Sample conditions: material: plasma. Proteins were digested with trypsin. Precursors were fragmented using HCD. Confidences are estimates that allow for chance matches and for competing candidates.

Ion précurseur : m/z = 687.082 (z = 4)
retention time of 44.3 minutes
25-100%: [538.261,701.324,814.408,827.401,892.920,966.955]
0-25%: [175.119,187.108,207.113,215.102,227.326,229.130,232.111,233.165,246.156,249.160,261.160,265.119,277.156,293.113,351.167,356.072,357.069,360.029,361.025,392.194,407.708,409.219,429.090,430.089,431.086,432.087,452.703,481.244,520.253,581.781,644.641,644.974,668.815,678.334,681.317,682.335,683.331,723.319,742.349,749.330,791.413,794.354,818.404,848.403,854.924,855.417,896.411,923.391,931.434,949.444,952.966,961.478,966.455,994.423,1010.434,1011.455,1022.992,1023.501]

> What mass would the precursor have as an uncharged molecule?
First m/z − 1.00728, then × 4: 2744.299 Da.

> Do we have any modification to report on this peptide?
No, there is none to report.

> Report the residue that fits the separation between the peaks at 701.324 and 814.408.
Delta = 113.084; match: leucine or isoleucine (L/I) (residue mass 113.084).

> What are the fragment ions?
175.119 -> y1 +R, 246.156 -> y2 +A, 409.219 -> y3 +Y, 538.261 -> y4 +E, 701.324 -> y5 +Y, 351.167 -> y5++, 814.408 -> y6 +L, 407.708 -> y6++, 961.478 -> y7 +F, 481.244 -> y7++, 215.102 -> b2 +DV, 723.319 -> b6, 794.354 -> b7 +A, 923.391 -> b8 +E, 994.423 -> b9 +A, 668.815 -> b12++ +KDV, 742.349 -> b13++ +F, 827.401 -> b15++ +LG, 892.920 -> b16++ +M, 966.455 -> b17++ +F, 644.641 -> b17+++, 1022.992 -> b18++ +L, 682.335 -> b18+++, 229.130 -> y2-NH3, 392.194 -> y3-NH3, 520.253 -> y4-H2O, 818.404 -> b15-H2O++, 187.108 -> a2, 232.111 -> int. CK, 233.165 -> int. FL-CO, 249.160 -> int. LY-CO, 261.160 -> int. FL, 265.119 -> int. YE-CO, 277.156 -> int. LY, 293.113 -> int. YE, 644.974 -> b17+++ isotope, 966.955 -> b17++ isotope, 1023.501 -> b18++ isotope

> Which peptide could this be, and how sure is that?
{"DVCKNYAEAKDVFLGMFLYEYAR": "99%"}

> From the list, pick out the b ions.
b2, b6, b7, b8, b9, b12, b13, b15, b16, b17 and b18.